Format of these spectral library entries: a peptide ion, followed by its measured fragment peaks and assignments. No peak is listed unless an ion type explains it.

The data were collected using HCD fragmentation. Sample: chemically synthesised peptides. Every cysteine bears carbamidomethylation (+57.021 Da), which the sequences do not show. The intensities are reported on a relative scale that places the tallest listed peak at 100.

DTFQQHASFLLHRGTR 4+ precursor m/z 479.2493
110.07 ... 3 imm. H
120.08 ... 28 imm. F
189.09 ... 31 a2
199.07 ... 4 b2-18
217.08 ... 13 b2
276.13 ... 10 int. FQ
425.23 ... 4 y14^4+
425.48 ... 4 y14^4+ iso1
426.76 ... 3 y7^2+
432.24 ... 8 y11^3+
474.75 ... 11 p-18^4+
474.93 ... 3 y12^3+
475.00 ... 10 p-17^4+
500.30 ... 6 y8^2+
517.62 ... 9 y13^3+
543.81 ... 22 y9^2+
566.64 ... 100 y14^3+
579.33 ... 28 y10^2+
600.32 ... 6 y15^3+
644.82 ... 4 b11^2+
647.86 ... 27 y11^2+
703.38 ... 5 y12-17^2+
711.89 ... 28 y12^2+
775.92 ... 3 y13^2+
ID confidence: very strong

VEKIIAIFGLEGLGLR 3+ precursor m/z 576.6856
120.08 ... 35 imm. F
143.12 ... 9 int. GL-28
157.13 ... 3 int. IA-28
171.11 ... 6 int. GL
175.12 ... 8 y1
185.13 ... 3 int. IA
201.12 ... 4 a2
205.10 ... 5 int. FG
215.14 ... 3 int. LE-28
229.12 ... 4 b2
233.17 ... 2 int. IF-28
243.13 ... 5 int. LE
261.16 ... 2 int. IF
288.20 ... 4 y2
298.21 ... 3 int. IIA
300.16 ... 3 int. GLE
318.18 ... 5 int. IFG
345.22 ... 32 y3
357.22 ... 2 b3
379.23 ... 6 y7^2+
384.26 ... 2 b7^2+
426.31 ... 4 int. KIIA
447.22 ... 5 int. FGLE
458.31 ... 12 y4
470.30 ... 5 b4
481.28 ... 12 y9^2+
486.30 ... 8 b9^2+
498.30 ... 2 y5-17
515.33 ... 100 y5
583.38 ... 8 b5
644.37 ... 88 y6
654.42 ... 28 b6
739.51 ... 3 a7
757.46 ... 20 y7
767.50 ... 34 b7
796.46 ... 3 y8-18
814.48 ... 64 y8
914.57 ... 6 b8
961.55 ... 23 y9
971.59 ... 33 b9
1084.67 ... 4 b10
ID confidence: very strong